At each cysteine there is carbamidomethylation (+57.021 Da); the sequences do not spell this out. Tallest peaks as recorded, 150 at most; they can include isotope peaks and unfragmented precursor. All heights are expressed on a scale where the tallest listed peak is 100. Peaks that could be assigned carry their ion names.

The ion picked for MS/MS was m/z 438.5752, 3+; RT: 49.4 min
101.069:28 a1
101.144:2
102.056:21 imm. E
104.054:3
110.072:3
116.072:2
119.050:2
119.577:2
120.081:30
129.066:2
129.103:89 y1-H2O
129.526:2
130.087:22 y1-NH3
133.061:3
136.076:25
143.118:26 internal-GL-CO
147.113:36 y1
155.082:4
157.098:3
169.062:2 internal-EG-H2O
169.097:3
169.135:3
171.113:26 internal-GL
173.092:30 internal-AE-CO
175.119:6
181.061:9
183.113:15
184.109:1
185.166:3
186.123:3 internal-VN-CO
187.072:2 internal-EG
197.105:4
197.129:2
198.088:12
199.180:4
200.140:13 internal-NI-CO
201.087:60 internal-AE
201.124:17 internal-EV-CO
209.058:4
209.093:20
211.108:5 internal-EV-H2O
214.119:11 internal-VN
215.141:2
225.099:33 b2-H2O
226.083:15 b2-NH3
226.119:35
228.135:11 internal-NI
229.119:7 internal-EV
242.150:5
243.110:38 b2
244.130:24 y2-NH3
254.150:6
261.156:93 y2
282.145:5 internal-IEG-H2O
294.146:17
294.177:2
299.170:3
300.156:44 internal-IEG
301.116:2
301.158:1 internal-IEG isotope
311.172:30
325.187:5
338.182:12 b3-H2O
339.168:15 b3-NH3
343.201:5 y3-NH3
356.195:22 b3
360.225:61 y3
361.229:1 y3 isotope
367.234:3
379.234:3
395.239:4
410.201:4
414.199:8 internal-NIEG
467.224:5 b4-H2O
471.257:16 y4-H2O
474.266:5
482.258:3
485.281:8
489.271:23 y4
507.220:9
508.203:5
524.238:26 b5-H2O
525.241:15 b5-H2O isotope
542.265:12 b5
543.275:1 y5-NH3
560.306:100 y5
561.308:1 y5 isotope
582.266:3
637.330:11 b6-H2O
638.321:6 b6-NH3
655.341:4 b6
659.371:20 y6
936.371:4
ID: QNIEGLVAEVNK
Conf.: high, 99%
Modifications: none
Theoretical neutral mass: 1312.6987 Da
Precursor error: +3.9 ppm
Explained intensity: 76%
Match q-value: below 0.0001
Protein: Methyl-accepting chemotaxis protein (HMPREF9195_00325, A0AA87NN47)
Neutral mass: 1312.704 Da

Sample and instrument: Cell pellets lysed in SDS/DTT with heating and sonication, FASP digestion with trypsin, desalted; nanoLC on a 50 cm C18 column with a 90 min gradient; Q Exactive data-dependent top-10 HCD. The sample: material: cell pellet. Protease: trypsin. Spectra were acquired on Q Exactive.